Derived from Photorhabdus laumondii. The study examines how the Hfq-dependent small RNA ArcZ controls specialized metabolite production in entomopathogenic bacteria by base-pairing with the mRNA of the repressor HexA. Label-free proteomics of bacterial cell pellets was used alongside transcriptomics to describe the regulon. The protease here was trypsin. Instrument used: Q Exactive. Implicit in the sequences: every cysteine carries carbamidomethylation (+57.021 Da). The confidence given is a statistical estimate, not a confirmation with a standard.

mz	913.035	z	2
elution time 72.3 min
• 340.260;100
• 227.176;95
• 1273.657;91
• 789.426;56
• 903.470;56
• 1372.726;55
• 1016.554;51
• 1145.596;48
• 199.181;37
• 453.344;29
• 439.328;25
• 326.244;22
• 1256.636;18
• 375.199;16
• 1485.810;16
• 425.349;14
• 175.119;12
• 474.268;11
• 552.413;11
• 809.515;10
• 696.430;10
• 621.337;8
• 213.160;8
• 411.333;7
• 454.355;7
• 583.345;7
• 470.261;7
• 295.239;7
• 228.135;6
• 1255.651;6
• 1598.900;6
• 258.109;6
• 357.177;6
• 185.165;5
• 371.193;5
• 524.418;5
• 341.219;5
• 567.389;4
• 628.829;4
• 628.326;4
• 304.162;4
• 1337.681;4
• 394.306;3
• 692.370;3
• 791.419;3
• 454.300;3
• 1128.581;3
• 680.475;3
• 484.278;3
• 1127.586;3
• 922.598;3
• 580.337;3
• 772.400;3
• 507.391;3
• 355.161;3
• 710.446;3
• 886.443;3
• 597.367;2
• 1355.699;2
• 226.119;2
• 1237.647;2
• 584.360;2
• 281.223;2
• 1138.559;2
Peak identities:
| m/z | ion |
|---|---|
| 175.12 | y1 +R |
| 304.16 | y2 +E |
| 375.20 | y3 +A |
| 474.27 | y4 +V |
| 621.34 | y5 +F |
| 692.37 | y6 +A |
| 789.43 | y7 +P |
| 903.47 | y8 +N |
| 1016.55 | y9 +I |
| 1145.60 | y10 +E |
| 1273.66 | y11 +Q |
| 1372.73 | y12 +V |
| 1485.81 | y13 +L |
| 1598.90 | y14 +L |
| 227.18 | b2 +LI |
| 340.26 | b3 +L |
| 453.34 | b4 +L |
| 552.41 | b5 +V |
| 680.48 | b6 +Q |
| 809.52 | b7 +E |
| 922.60 | b8 +I |
| 772.40 | y7-17 |
| 886.44 | y8-17 |
| 1127.59 | y10-18 |
| 1128.58 | y10-17 |
| 1255.65 | y11-18 |
| 1256.64 | y11-17 |
| 628.33 | y11-18(2+) |
| 1355.70 | y12-17 |
| 199.18 | a2 |
| 425.35 | a4 |
| 524.42 | a5 |
| 185.17 | int LV-28 |
| 213.16 | int LV |
| 228.14 | int VQ |
| 258.11 | int QE |
| 326.24 | int LLV |
| 341.22 | int LVQ |
| 357.18 | int VQE |
| 371.19 | int QEI |
| 439.33 | int ILLV |
| 454.30 | int LLVQ |
| 470.26 | int LVQE |
| 454.36 | b4 M+1 |
| 628.83 | y11-18(2+) M+1 |
Proposed sequence: LILLVQEINPAFVAER - almost certain
PTMs: none
Calculated monoisotopic mass: 1824.0509 Da
Backbone bonds with an ion: 14 of 15
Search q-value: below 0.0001
Source protein: Histidine--tRNA ligase (hisS, Q7N705)
Position in protein: 312-327
Taxon: Photorhabdus laumondii
Residues whose order the peaks leave open: none